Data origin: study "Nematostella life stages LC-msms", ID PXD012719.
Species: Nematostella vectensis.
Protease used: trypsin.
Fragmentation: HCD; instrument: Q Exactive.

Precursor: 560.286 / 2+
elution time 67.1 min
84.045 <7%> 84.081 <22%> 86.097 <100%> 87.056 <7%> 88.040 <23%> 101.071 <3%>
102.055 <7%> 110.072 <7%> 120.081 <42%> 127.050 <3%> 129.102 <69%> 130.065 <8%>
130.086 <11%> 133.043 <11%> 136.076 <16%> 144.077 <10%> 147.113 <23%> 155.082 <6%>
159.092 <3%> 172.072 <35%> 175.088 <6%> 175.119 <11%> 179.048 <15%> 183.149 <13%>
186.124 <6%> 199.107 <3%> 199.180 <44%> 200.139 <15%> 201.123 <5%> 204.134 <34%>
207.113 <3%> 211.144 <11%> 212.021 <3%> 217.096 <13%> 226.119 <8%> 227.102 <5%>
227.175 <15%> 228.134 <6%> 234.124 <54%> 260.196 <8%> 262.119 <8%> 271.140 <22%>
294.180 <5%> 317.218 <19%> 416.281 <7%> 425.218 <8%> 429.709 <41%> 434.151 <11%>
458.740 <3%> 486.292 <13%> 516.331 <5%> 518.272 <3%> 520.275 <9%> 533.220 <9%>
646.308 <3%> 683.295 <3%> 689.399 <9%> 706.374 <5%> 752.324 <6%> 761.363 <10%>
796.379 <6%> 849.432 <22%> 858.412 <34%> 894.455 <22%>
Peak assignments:
147.113 y1
204.134 y2
317.218 y3
689.399 y6
849.432 y7
425.218 y7(2+)
172.072 b2
271.140 b3
129.102 y1-H2O
130.086 y1-NH3
186.124 y2-H2O
87.056 a1
144.077 a2
434.151 internal-C(cam)C(cam)L
533.220 internal-VC(cam)C(cam)L
84.081 imm(K-NH3)
86.097 imm(L/I)
133.043 imm(C(cam))
Interpretation: NGVC(cam)C(cam)LVIGK
Certainty: 99%
Modified residues: carbamidomethylation on C4 and carbamidomethylation on C5
Calculated mass: 1118.5576 Da
Explained intensity: 44%
Bond coverage: 6 of 9
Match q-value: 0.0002
From protein: Phosphoribosylformylglycinamidine synthase (NEMVEDRAFT_v1g79992, A7RFF5)
Precursor neutral mass: 1118.557 Da
Order not fixed by the main ion series: N1-G2, C5-V7